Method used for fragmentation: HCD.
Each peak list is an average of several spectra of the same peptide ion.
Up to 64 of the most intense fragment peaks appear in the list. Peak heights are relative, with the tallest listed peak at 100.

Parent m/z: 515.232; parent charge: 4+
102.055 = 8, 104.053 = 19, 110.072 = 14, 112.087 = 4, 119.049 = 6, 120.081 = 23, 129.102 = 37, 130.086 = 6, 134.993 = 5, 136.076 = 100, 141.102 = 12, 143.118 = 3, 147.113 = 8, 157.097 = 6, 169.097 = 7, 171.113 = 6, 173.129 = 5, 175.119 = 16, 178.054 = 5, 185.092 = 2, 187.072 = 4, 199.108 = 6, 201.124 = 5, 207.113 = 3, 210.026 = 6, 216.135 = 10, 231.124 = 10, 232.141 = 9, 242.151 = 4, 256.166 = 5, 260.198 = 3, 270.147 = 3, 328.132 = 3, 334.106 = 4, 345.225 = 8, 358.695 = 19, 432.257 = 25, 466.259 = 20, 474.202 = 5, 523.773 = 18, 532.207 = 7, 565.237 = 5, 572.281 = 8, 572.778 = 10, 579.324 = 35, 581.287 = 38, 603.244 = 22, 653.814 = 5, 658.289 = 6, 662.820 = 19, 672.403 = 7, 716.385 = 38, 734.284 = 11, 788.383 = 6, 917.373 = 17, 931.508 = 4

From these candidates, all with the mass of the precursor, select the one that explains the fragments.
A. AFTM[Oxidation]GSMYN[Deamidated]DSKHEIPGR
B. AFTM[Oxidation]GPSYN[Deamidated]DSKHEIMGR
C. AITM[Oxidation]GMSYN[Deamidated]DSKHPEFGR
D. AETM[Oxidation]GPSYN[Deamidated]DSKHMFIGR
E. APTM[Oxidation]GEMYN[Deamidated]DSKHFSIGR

Best fit: E

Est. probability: 90%
Not ruled out: APTMGEM[Oxidation]YN[Deamidated]DSKHFSIGR 10%
What each peak is (first sequence): 102.055 -> immonium E, 104.053 -> immonium M, 110.072 -> immonium H, 112.087 -> immonium R-NH3, 120.081 -> immonium F, 136.076 -> immonium Y, 141.102 -> a2, 143.118 -> IG-CO internal, 169.097 -> b2, 171.113 -> IG internal, 173.129 -> SI-CO internal, 175.119 -> y1, 187.072 -> GE internal, 199.108 -> PT internal, 201.124 -> SI internal, 216.135 -> SK internal, 232.141 -> y2, 242.151 -> a3, 270.147 -> b3, 334.106 -> M[Oxidation]GE internal, 345.225 -> y3, 358.695 -> y6^2, 432.257 -> y4, 466.259 -> y8^2, 474.202 -> b5, 523.773 -> y9^2, 532.207 -> PTM[Oxidation]GE internal, 572.281 -> y10-H2O^2, 572.778 -> y10-NH3^2, 579.324 -> y5, 581.287 -> y10^2, 603.244 -> b6, 653.814 -> y11-H2O^2, 662.820 -> y11^2, 716.385 -> y6, 734.284 -> b7, 931.508 -> y8